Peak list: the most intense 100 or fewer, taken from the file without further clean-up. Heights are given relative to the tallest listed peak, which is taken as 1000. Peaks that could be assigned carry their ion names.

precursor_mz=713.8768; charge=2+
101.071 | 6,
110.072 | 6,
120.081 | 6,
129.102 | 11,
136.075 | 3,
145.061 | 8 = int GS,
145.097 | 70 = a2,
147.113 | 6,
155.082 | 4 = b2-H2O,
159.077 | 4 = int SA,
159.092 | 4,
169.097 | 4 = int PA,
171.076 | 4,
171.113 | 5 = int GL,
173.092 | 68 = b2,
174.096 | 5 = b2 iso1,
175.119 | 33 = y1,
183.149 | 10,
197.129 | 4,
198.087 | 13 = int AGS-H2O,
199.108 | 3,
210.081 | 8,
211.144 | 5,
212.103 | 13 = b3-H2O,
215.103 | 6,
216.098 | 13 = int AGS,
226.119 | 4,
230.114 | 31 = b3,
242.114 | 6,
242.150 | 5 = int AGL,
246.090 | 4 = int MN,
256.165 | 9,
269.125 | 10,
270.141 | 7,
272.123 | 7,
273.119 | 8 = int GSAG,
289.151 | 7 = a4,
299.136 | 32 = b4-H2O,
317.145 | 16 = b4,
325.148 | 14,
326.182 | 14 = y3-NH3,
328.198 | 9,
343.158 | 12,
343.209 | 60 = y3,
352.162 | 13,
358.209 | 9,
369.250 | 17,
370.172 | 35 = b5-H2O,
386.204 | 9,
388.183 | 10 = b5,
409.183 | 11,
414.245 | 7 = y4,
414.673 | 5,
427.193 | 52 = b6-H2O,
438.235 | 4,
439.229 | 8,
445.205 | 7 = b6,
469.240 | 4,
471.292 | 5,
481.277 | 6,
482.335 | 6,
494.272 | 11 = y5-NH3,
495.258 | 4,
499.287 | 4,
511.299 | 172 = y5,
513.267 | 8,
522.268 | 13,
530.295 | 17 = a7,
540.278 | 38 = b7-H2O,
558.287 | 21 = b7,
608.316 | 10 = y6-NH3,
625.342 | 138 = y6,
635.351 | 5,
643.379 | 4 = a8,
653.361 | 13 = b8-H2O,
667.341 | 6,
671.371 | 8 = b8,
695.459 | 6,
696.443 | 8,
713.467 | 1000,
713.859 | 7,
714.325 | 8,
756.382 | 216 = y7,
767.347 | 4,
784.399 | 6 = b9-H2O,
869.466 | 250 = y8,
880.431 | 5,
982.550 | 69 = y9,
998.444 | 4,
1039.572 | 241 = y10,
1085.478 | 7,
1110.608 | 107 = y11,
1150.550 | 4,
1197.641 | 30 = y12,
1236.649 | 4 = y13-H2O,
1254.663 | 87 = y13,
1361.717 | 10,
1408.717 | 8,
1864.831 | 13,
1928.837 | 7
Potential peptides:
#1 TAGSAGLLMNPAPAR (secure, 99%)
Elemental formula: C60H103N19O19S | Calculated mass: 1425.7398 Da | Protein: Peptide/opine/nickel ABC uptake transporter, substrate-binding protein (NVIE_016160, A0A060HK31) | Position in protein: 103-117 | Species: Nitrososphaera viennensis | Precursor neutral mass: 1425.739 Da | Order not shown by the fragments: T1-A2, P13-A14

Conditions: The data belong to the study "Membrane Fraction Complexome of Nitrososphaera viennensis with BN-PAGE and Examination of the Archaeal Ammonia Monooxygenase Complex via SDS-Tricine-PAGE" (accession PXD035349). Sample from Nitrososphaera viennensis EN76. Conditions of this sample: strain: EN76; material: membrane fraction; medium: freshwater medium with ammonium chloride and pyruvate; setting: continuous bioreactor culture; extract: n-dodecyl-beta-D-maltoside solubilised membrane proteins, gel bands. Enzyme used for proteolysis: trypsin. The mass spectrometer was Q Exactive HF. Fragments with a clear isotope pattern were recalculated as singly charged ions.